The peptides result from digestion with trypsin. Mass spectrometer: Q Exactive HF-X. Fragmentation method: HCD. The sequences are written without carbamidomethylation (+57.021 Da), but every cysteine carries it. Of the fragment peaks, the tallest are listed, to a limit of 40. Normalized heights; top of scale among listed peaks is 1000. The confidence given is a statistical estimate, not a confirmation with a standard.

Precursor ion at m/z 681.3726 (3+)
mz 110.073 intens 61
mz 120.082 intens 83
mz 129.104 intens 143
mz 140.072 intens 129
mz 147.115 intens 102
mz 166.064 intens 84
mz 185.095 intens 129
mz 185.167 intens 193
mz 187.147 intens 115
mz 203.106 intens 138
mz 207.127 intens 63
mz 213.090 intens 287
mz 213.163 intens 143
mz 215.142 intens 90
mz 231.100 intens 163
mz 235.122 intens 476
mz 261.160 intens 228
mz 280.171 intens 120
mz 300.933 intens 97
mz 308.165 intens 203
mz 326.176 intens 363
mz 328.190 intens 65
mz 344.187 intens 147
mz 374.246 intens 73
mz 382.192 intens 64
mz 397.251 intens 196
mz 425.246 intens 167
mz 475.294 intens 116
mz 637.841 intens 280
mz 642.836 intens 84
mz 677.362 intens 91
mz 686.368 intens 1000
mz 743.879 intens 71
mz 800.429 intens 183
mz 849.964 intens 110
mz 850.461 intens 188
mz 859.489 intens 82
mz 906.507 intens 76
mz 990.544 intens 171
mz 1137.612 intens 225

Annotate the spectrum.
147.115 is y1, 261.160 is y2, 374.246 is y3, 475.294 is y4, 990.544 is y9, 1137.612 is y10, 637.841 is y11++, 686.368 is y12++, 743.879 is y13++, 800.429 is y14++, 849.964 is y15++, 906.507 is y16++, 231.100 is b2, 344.187 is b3, 129.104 is y1-H2O, 677.362 is y12-H2O++, 213.090 is b2-H2O, 326.176 is b3-H2O, 425.246 is b4-H2O, 203.106 is a2, 185.167 is int(LV-CO), 187.147 is int(TL-CO), 207.127 is int(PH-CO), 213.163 is int(LV), 215.142 is int(TL), 235.122 is int(PH), 328.190 is int(VLD), 382.192 is int(PHF), 110.073 is immonium H, 120.082 is immonium F, 850.461 is y15++ M+1

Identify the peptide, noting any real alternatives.
ETLVLDPHFMEAALTLNK
Confidence: 99%

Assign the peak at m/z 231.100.
The peak at m/z 231.100 is assigned to b2, which represents the first 2 residues (ET), charge 1+.